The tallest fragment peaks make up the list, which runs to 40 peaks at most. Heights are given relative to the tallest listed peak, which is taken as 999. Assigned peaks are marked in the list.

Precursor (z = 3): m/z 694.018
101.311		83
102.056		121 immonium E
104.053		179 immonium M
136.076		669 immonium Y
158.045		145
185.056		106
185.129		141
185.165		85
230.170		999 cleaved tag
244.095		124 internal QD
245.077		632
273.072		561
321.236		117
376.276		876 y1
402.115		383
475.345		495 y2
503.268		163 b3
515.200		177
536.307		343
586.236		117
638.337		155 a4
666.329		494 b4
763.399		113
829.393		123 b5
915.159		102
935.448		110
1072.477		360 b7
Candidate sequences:
1. (tmt)-GESYYQDMMTAVVK(tmt), high
Mods: a TMT 6/10/11-plex tag on the N-terminus and a TMT 6/10/11-plex tag on K14 | Source protein: Arginine--tRNA ligase, cytoplasmic (rars1, Q7ZVF4) | Taxon: Danio rerio | Observed mass: 2079.032 Da

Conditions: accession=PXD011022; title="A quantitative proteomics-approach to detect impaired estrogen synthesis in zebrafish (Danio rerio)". Species sampled: Danio rerio. Recorded for this sample: material: testis; time: 21 days exposure. Peptides were generated by digestion with trypsin. Instrument: Q Exactive.